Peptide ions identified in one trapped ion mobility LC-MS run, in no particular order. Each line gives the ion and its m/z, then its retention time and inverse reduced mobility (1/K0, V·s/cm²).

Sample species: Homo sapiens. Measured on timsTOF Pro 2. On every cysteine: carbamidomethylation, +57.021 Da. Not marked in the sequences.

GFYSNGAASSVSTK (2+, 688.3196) RT 45.1 min; 1/K0 = 0.998
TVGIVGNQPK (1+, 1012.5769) RT 36.4 min; 1/K0 = 1.334
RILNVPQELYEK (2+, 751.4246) RT 59.2 min; 1/K0 = 1.068
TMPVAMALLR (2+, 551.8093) RT 77.1 min; 1/K0 = 0.928
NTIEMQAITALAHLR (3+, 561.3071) RT 85.6 min; 1/K0 = 0.880
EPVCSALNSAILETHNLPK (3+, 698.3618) RT 73.6 min; 1/K0 = 1.012
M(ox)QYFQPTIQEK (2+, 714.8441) RT 53.1 min; 1/K0 = 1.017
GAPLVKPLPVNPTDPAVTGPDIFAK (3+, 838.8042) RT 83.3 min; 1/K0 = 1.039
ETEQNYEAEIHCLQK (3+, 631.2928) RT 51.5 min; 1/K0 = 0.922
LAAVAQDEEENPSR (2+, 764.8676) RT 37.2 min; 1/K0 = 1.029
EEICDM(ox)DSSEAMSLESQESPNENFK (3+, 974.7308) RT 64.5 min; 1/K0 = 1.164
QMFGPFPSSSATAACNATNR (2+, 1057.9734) RT 64.9 min; 1/K0 = 1.219
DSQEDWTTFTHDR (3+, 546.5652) RT 56.4 min; 1/K0 = 0.858
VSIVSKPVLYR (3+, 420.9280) RT 52.1 min; 1/K0 = 0.782
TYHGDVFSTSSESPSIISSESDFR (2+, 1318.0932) RT 70.5 min; 1/K0 = 1.355
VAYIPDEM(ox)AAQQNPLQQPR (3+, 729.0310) RT 64.1 min; 1/K0 = 0.985
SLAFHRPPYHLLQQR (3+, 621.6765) RT 51.0 min; 1/K0 = 0.912
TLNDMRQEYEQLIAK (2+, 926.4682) RT 70.9 min; 1/K0 = 1.197
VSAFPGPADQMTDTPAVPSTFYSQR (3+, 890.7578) RT 81.3 min; 1/K0 = 1.147
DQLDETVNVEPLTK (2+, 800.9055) RT 66.0 min; 1/K0 = 1.066
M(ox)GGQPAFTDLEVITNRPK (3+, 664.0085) RT 68.2 min; 1/K0 = 0.928
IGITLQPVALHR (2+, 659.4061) RT 65.8 min; 1/K0 = 1.030
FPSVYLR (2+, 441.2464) RT 60.4 min; 1/K0 = 0.829
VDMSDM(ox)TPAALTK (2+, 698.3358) RT 53.5 min; 1/K0 = 0.996